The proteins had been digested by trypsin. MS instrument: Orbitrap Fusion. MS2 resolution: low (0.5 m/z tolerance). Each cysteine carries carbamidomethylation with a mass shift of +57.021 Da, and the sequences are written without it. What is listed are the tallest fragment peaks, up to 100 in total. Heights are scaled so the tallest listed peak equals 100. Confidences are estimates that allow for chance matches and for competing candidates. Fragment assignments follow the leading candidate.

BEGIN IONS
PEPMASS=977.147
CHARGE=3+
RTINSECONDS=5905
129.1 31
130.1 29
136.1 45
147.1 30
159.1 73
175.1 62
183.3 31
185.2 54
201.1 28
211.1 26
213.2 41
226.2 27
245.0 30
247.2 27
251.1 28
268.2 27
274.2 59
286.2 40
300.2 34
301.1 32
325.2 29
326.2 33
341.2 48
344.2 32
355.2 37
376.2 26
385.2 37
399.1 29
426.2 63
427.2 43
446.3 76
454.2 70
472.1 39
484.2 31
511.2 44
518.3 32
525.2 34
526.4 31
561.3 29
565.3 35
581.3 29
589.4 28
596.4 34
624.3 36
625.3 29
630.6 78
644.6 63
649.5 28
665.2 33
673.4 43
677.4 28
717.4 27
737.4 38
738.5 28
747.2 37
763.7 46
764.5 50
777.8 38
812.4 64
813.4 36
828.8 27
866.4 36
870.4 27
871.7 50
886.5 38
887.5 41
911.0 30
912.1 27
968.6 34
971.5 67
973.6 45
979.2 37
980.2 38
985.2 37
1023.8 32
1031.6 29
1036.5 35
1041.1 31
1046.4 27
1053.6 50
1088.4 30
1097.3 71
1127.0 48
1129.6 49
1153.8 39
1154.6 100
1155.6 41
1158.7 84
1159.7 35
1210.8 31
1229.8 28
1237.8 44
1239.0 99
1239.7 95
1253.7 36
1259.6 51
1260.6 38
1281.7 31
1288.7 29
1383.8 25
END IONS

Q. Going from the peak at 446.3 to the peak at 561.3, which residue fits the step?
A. The residue matching the gap of 115.0 is aspartate (D), residue mass 115.0.

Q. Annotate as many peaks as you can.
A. {"y1": 175.1, "y4": 446.3, "y5": 561.3, "y8": 973.6, "y11": 1288.7, "y19^2": 1031.6, "y20^2": 1097.3, "y21^2": 1153.8, "y23^2": 1239.0, "b5": 454.2, "b6": 511.2, "b7": 624.3, "b8": 737.4, "b11": 1053.6, "b16^2": 777.8, "b20^2": 979.2, "b24^3": 828.8, "y2-NH3": 245.0, "y23-H2O^2": 1229.8, "y9 or y20-H2O^2": 1088.4, "p-H2O^3": 971.5, "W immonium": 159.1}

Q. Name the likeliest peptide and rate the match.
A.
1) GGSDHGLIMQGPHGPISEADILWDLASR, near certain

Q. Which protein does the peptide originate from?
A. MurNAc-LAA domain-containing protein (MSMEI_6744, I7FPF9), residues 202 to 229; number of other genes with the same peptide: 1.